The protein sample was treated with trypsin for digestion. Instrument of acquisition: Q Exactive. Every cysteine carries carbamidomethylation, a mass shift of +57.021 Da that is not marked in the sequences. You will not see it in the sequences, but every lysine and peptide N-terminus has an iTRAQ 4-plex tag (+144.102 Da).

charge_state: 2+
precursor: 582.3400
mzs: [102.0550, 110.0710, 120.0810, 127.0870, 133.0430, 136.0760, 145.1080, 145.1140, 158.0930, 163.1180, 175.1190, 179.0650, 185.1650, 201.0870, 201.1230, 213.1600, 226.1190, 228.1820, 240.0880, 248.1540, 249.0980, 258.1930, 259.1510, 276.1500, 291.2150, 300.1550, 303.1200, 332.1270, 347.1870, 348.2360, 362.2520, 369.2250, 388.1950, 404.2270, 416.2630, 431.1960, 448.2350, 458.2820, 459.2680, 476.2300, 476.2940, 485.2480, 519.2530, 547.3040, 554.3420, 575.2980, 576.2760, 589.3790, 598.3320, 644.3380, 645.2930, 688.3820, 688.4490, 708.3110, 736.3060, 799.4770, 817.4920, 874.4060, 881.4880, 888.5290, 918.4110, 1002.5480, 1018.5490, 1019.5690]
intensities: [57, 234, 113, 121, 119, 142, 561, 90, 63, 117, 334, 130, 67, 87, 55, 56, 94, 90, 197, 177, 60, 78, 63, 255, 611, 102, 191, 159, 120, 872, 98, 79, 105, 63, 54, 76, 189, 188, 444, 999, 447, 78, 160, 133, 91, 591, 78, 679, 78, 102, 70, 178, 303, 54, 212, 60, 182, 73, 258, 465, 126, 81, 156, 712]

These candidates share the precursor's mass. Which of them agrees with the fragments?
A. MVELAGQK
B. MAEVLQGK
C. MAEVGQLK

B
Matches (b and y ions) = 5 for A, 12 for B and 9 for C.

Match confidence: 99%
Fragment matches: 291.22 = y1+, 348.24 = y2+, 476.29 = y3+, 589.38 = y4+, 688.45 = y5+, 817.49 = y6+, 888.53 = y7+, 276.15 = b1+, 347.19 = b2+, 476.23 = b3+, 575.30 = b4+, 688.38 = b5+, 458.28 = y3-H2O+, 459.27 = y3-NH3+, 799.48 = y6-H2O+, 248.15 = a1+, 448.24 = a3+, 547.30 = a4+, 185.17 = internal VL-CO, 201.09 = internal AE, 213.16 = internal VL, 300.16 = internal AEV, 102.06 = E immonium, 145.11 = whole tag